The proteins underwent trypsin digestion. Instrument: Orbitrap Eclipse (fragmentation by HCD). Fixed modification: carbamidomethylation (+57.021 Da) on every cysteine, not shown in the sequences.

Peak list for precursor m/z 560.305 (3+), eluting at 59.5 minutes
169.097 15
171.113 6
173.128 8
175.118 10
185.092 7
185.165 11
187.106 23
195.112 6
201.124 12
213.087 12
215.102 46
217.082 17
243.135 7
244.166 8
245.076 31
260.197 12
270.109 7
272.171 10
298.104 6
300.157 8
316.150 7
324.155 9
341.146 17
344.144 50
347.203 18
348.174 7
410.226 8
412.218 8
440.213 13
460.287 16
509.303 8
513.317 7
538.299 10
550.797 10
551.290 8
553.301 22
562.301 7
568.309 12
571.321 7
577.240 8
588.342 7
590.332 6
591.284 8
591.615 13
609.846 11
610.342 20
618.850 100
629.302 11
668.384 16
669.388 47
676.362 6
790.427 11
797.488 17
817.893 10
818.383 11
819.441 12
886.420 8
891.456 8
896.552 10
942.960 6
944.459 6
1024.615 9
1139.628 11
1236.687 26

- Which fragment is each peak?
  {"y2 +KL": 260.197, "y6": 669.388, "y7 +K": 797.488, "y8 +V": 896.552, "y10 +GA": 1024.615, "y11 +D": 1139.628, "y12 +P": 1236.687, "y12(2+)": 618.850, "y13(2+) +V": 668.384, "y15(2+) +DE": 790.427, "b2 +VD": 215.102, "b3 +E": 344.144, "y12-H2O(2+)": 609.846, "y12-NH3(2+)": 610.342, "a2": 187.106, "a3": 316.150, "int. AV": 171.113, "int. PD-CO": 185.092, "int. PP": 195.112, "int. PD": 213.087, "int. DE-CO": 217.082, "int. DE": 245.076, "int. PDG": 270.109, "int. PDGA": 341.146, "int. PDGAV": 440.213, "int. PPTNK": 538.299, "int. PDGAVK": 568.309}

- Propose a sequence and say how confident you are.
  #1 VDEVPDGAVKPPTNKL, probability 99%